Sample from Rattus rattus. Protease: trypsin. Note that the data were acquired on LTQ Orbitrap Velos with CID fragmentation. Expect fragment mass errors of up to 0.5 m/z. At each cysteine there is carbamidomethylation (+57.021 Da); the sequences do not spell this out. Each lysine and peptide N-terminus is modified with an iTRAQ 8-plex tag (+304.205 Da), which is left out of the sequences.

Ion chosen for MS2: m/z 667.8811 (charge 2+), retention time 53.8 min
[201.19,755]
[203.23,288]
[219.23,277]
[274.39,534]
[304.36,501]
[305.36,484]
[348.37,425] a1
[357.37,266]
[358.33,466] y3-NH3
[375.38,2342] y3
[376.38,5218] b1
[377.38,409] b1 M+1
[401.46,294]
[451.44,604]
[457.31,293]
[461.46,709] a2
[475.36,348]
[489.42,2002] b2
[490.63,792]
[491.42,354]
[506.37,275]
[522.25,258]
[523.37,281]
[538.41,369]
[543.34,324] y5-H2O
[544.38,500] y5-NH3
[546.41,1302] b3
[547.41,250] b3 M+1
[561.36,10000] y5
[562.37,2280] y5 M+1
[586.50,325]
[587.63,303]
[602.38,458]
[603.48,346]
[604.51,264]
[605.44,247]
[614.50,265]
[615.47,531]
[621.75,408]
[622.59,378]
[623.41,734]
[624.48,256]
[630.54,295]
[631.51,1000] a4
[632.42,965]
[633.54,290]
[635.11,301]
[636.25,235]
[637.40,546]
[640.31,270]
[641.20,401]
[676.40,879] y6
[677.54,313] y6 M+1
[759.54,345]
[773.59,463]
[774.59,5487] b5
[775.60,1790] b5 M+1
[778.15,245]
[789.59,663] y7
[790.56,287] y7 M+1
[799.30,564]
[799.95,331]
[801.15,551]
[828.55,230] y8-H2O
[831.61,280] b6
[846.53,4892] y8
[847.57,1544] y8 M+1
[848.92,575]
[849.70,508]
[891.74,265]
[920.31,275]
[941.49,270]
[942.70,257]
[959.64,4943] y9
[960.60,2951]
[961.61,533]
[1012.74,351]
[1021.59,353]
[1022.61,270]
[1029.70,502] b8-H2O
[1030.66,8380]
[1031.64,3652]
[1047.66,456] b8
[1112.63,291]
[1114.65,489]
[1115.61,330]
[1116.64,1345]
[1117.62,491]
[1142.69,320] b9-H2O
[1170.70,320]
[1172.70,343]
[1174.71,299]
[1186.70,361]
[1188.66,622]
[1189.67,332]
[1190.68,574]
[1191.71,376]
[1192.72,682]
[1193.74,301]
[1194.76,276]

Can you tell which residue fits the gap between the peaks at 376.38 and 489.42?
The step is 113.04; leucine or isoleucine (L/I) has residue mass 113.08 and matches it.

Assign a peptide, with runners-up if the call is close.
ALGLDGESIR
Posterior probability: 0.99

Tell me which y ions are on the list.
y3, y5, y6, y7, y8 and y9.

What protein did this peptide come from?
Zinc finger CCCH-type containing 7B (Zc3h7b, A0ABK0L6W0, Rattus norvegicus), residues 118 to 127.